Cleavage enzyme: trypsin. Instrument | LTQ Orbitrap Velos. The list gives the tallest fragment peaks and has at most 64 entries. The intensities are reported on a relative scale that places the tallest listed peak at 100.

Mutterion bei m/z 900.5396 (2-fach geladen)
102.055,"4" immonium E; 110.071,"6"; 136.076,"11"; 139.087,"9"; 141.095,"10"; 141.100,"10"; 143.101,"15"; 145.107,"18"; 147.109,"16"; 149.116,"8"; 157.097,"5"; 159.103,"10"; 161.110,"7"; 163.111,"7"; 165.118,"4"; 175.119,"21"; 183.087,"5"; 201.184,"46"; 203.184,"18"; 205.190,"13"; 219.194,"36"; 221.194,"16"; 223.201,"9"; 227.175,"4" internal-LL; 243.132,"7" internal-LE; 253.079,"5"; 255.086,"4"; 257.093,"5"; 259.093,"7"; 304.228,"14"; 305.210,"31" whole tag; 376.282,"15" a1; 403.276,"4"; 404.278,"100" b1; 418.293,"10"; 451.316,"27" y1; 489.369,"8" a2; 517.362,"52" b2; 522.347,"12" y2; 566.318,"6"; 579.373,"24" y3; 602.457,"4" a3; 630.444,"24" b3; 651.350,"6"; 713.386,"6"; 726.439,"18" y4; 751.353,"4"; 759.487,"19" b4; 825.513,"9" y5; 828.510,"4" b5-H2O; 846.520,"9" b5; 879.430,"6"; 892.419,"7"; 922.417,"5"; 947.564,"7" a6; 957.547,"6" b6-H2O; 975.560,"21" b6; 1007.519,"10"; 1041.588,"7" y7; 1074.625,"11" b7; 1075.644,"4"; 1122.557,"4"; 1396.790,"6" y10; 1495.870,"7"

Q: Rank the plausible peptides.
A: (itraq8)-VLLESEVFGAK(itraq8)
How sure: 99%
Lower-ranked matches: none found

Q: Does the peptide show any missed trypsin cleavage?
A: The peptide contains none.

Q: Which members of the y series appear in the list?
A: y1, y2, y3, y4, y5, y7 and y10.

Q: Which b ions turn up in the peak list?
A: b1, b2, b3, b4, b5, b6 and b7.